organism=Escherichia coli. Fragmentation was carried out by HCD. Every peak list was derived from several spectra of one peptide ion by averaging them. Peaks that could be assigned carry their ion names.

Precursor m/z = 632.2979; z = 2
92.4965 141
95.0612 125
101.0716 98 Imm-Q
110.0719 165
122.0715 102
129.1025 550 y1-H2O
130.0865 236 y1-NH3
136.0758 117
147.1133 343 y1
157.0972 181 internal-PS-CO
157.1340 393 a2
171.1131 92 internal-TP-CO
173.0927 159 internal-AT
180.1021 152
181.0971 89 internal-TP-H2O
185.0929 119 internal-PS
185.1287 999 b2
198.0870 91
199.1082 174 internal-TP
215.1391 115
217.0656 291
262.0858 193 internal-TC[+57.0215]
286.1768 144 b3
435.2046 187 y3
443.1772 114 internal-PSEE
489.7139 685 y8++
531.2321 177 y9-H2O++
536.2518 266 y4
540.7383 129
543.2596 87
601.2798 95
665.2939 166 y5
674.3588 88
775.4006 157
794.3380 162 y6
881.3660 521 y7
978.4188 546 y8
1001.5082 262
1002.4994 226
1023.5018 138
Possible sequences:
#1 LATPSEETC[+57.0215]QK | confident, 99%
Molecular formula: C51H86N14O21S
Matched intensity: 73%